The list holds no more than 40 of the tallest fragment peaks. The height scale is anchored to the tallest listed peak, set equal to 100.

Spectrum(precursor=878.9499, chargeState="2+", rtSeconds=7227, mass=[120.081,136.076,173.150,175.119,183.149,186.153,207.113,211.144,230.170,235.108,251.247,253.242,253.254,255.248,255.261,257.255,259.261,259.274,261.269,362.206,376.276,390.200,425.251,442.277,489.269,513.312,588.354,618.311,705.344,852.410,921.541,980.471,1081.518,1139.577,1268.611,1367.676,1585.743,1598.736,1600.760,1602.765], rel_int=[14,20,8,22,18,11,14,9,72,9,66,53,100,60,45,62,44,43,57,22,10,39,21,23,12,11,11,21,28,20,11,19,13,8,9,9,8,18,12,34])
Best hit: (+229.16)-C(+57.02)VESFQTYAPLGR
Certainty: secure
Mods: a TMT 6/10/11-plex tag on the N-terminus and carbamidomethylation on C1 | Chemical formula: C75[13C]4H122N19[15N]O23S | Precursor mass error: +2.0 ppm | Explained intensity: 34% | Protein match: Elongation factor 1-alpha (EF1-alpha, Q6BD10) | Species: Mytilus galloprovincialis
Marked peaks: 120.081 immonium F; 136.076 immonium Y; 175.119 y1; 230.170 whole tag; 362.206 a1; 390.200 b1; 425.251 y4-NH3; 442.277 y4; 489.269 b2; 513.312 y5; 618.311 b3; 705.344 b4; 852.410 b5; 980.471 b6; 1081.518 b7; 1139.577 y10

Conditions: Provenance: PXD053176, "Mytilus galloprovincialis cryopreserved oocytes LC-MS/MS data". Species sampled: Mytilus galloprovincialis. Conditions of this sample: material: oocytes; multiplexed conditions: seawater control, DMSO 1.5 M, ethylene glycol 1.5 M, each cryoprotectant with flash freezing or monitored slow freezing; fraction: 5. enzyme=trypsin. The peptides were measured on LTQ Orbitrap Elite.